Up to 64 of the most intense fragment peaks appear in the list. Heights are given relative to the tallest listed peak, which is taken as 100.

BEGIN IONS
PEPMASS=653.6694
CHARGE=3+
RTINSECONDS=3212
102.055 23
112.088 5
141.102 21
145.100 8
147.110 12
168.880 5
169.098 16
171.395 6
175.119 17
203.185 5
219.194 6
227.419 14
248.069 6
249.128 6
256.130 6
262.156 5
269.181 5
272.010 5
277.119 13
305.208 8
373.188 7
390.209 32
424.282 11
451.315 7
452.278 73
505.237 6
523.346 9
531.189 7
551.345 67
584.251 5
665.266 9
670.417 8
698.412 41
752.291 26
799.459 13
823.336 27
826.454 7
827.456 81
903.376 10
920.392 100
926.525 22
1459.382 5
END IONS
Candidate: [+304.2054]-FVFEVIPASC[+57.0215]DQSR
Match probability: 0.99
Other candidates: nothing close
Modified residues: an iTRAQ 8-plex tag on the N-terminus and carbamidomethylation on C10
Chemical formula: C80[13C]7H135N22[15N]O26S
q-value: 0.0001
Order taken from the database: none
Assignments: 102.055 is imm E, 112.088 is imm R-NH3, 141.102 is internal PA-CO, 169.098 is internal PA, 175.119 is y(1), 248.069 is internal SC[+57.0215], 256.130 is internal PAS, 262.156 is y(2), 277.119 is internal FE, 373.188 is y(3)-NH3, 390.209 is y(3), 424.282 is a(1), 452.278 is b(1), 505.237 is y(4), 523.346 is a(2), 531.189 is internal PASC[+57.0215]D, 551.345 is b(2), 665.266 is y(5), 670.417 is a(3), 698.412 is b(3), 752.291 is y(6), 799.459 is a(4), 823.336 is y(7), 827.456 is b(4), 903.376 is y(8)-NH3, 920.392 is y(8), 926.525 is b(5)

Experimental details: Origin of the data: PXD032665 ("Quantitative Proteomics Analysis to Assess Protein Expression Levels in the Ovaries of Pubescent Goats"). Species of origin: Capra hircus. The digest was prepared with trypsin. Source instrument: Q Exactive HF.